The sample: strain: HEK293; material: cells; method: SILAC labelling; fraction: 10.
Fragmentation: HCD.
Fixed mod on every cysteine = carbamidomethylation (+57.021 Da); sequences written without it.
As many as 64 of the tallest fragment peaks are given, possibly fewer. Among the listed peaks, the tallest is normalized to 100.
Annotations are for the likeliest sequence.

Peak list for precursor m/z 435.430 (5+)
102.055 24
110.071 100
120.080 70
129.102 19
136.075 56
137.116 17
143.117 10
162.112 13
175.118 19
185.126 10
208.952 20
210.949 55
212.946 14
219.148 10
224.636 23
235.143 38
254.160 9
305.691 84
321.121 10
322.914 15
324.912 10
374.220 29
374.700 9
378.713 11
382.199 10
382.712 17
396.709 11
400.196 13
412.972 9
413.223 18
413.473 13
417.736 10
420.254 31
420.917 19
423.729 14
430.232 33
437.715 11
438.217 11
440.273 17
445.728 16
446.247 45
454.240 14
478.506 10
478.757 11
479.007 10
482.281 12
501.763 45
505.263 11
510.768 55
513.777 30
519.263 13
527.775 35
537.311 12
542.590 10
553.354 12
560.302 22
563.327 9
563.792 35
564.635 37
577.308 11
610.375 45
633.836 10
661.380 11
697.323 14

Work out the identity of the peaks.
440.273 (y3), 553.354 (y4), 610.375 (y5), 305.691 (y5++), 374.220 (y6++), 417.736 (y7++), 446.247 (y8++), 510.768 (y9++), 560.302 (y10++), 633.836 (y11++), 400.196 (b3), 454.240 (b8++), 527.775 (b9++), 577.308 (b10++), 129.102 (y1-H2O), 501.763 (y9-H2O++), 445.728 (b8-NH3++), 519.263 (b9-NH3++), 235.143 (a2), 102.055 (immonium E), 110.071 (immonium H), 120.080 (immonium F), 136.075 (immonium Y)

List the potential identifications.
1. VYHKPPNAFVEGSHGIHRK: probable

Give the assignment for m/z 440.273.
The ion y3 accounts for m/z 440.273: the last 3 residues (HRK), charge 1+.